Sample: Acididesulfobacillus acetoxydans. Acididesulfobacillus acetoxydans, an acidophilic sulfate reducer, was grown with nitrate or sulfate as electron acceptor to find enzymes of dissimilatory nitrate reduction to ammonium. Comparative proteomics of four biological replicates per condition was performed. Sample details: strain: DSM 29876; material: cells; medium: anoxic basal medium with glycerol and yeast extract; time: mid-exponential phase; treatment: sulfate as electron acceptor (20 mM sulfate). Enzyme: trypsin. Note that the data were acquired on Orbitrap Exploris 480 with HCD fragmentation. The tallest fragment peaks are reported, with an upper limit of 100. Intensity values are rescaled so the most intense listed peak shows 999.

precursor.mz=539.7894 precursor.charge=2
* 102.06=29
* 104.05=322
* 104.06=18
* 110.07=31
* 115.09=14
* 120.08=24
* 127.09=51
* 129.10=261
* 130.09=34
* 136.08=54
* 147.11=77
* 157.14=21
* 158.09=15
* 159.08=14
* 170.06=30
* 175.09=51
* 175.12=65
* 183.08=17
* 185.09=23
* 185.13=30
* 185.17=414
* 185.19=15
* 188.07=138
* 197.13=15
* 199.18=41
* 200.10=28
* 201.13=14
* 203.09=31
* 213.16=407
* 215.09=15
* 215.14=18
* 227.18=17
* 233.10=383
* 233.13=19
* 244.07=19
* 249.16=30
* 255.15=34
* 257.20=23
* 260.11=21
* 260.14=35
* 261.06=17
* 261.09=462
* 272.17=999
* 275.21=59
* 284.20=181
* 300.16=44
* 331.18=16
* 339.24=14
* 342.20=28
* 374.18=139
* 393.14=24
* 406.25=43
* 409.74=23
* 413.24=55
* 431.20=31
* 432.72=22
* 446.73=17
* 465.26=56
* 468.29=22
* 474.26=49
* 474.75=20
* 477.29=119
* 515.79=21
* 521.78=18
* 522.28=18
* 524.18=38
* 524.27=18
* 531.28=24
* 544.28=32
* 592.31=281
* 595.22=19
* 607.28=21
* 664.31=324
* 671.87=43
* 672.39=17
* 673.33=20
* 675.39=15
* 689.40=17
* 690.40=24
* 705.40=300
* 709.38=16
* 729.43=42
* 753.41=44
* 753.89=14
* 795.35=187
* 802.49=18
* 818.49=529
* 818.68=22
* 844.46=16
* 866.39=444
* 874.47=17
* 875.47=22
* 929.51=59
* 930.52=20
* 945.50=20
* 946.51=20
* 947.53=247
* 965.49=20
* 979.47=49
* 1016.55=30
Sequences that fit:
#1 MELIDAMKK (firm)
Mods: none
Monoisotopic mass: 1077.5562 Da
Precursor mass error: +7.4 ppm
Explained intensity: 43%
Bonds covered: 8 of 8
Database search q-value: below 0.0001
Residues the ladder does not order: none
Peaks accounted for: 102.06 [E immonium]; 104.05 [M immonium]; 129.10 [y1-H2O]; 130.09 [y1-NH3]; 147.11 [y1]; 233.10 [a2]; 257.20 [y2-H2O]; 261.09 [b2]; 275.21 [y2]; 300.16 [int(IDA)]; 331.18 [int(AMK)]; 342.20 [int(LID)]; 374.18 [b3]; 406.25 [y3]; 409.74 [y7++]; 413.24 [int(LIDA)]; 465.26 [y8-H2O++]; 477.29 [y4]; 592.31 [y5]; 673.33 [b6]; 705.40 [y6]; 818.49 [y7]; 929.51 [y8-H2O]; 947.53 [y8]
Apparently also in the isolation window: VLAMGGYDPR/2 at m/z 539.78, with 175.12 [y1]; 213.16 [b2]; 272.17 [y2]; 284.20 [b3]; 607.28 [y5]; 664.31 [y6]; 795.35 [y7]; 866.39 [y8]; 979.47 [y9]